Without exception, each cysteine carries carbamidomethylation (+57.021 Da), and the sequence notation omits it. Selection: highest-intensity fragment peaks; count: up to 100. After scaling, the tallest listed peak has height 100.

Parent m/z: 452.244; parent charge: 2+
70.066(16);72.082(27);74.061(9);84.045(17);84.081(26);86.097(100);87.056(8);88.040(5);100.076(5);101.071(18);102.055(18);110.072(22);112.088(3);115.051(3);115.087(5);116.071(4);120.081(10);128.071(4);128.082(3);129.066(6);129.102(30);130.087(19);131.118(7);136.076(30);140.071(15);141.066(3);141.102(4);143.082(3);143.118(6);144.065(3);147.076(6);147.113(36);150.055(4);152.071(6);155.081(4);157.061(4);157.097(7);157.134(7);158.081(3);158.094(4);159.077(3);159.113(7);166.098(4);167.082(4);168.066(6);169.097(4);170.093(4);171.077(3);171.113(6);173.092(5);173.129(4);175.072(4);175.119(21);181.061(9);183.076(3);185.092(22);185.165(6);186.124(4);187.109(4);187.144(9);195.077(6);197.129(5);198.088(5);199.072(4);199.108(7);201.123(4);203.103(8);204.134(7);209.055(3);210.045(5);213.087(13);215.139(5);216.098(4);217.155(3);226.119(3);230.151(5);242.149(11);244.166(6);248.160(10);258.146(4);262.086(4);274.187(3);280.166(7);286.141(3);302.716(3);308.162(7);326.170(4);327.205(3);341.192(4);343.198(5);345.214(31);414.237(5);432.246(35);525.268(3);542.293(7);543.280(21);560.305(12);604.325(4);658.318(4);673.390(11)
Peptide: ETLQSPTK, secure
Mods: none | Bond coverage: 6 of 7 | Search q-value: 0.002 | Precursor neutral mass: 902.473 Da | Stretches of unproven order: E1-T2
Matched peaks: 147.113 is y(1) | 248.160 is y(2) | 345.214 is y(3) | 432.246 is y(4) | 560.305 is y(5) | 673.390 is y(6) | 129.102 is y(1)-18 | 130.087 is y(1)-17 | 230.151 is y(2)-18 | 327.205 is y(3)-18 | 414.237 is y(4)-18 | 542.293 is y(5)-18 | 543.280 is y(5)-17 | 213.087 is b(2)-18 | 326.170 is b(3)-18 | 102.055 is a(1) | 203.103 is a(2) | 286.141 is SPT internal | 343.198 is TLQ internal | 70.066 is imm. P | 74.061 is imm. T | 84.045 is imm. E-18 | 84.081 is imm. K-17 | 86.097 is imm. L/I | 101.071 is imm. Q

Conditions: Species listed for the study: Caenorhabditis elegans and Homo sapiens. Proteolysis: trypsin. These are HCD spectra acquired on Q Exactive HF.